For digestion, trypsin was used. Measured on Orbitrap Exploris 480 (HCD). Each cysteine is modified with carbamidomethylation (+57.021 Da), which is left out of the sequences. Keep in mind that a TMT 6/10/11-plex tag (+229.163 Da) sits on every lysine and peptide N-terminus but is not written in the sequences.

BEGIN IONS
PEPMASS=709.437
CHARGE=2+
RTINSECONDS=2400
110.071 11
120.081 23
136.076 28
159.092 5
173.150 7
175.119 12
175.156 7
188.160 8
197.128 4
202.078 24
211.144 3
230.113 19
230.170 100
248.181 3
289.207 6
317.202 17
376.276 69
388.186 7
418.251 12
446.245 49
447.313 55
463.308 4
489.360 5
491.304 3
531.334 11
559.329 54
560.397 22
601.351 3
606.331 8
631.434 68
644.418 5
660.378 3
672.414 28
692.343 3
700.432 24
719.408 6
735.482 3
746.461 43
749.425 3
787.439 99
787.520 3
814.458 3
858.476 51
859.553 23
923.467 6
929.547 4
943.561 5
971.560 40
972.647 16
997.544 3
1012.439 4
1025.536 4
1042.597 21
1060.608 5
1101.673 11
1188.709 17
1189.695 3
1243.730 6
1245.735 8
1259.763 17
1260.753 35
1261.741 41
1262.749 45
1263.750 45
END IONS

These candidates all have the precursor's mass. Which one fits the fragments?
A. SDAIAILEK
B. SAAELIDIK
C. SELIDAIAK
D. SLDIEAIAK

Answer: C

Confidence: 0.99
Annotation:
tag ion 230.170
a1 289.207
b1 317.202
y1 376.276
a2 418.251
b2 446.245
y2 447.313
a3 531.334
b3 559.329
y3 560.397
y4 631.434
a4 644.418
b4 672.414
precursor-H2O(2+) 700.432
y5 746.461
b5 787.439
b6 858.476
y6 859.553
a7 943.561
b7 971.560
b8 1042.597
y8 1101.673